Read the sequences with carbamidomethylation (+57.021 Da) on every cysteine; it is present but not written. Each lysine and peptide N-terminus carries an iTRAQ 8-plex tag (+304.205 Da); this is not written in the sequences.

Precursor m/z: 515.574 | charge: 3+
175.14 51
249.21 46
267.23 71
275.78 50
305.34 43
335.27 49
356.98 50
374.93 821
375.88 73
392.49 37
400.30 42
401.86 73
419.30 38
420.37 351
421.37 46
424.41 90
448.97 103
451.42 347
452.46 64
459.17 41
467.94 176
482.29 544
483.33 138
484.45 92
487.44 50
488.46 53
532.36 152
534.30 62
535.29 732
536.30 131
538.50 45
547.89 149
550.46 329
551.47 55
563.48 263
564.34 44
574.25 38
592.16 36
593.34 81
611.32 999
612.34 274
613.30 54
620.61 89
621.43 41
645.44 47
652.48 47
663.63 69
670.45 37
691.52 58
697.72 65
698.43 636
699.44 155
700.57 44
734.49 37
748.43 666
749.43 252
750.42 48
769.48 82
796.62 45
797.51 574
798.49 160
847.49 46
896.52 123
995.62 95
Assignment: DDYVHEFCR
ID confidence: 99%
Close rivals: n/a
Formula: C60[13C]7H97N18[15N]O21S; Intensity explained: 71%; Bonds covered: 8 of 8; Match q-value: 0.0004; Precursor neutral mass: 1543.700 Da
Peak annotations: 611.32 (y4+) | 374.93 (y5++) | 535.29 (b2+) | 748.43 (y5+) | 698.43 (b3+) | 797.51 (b4+) | 482.29 (y3+) | 420.37 (b1+) | 612.34 (y4+ isotope) | 563.48 (y8++) | 749.43 (y5+ isotope) | 467.94 (b5++) | 798.49 (b4+ isotope) | 699.44 (b3+ isotope) | 532.36 (b6++) | 483.33 (y3+ isotope) | 536.30 (b2+ isotope) | 424.41 (y6++) | 593.34 (y4-H2O+) | 175.14 (y1+) | 335.27 (y2+) | 847.49 (y6+) | 421.37 (b1+ isotope) | 670.45 (a3+)

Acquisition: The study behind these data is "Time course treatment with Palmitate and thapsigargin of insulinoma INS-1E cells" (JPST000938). This one is from Rattus rattus. The sample: material: INS-1E insulinoma cells; strain: INS-1E. For digestion, trypsin was used. Fragment spectra were generated by CID and measured on LTQ Orbitrap Velos. Expect fragment mass errors of up to 0.5 m/z.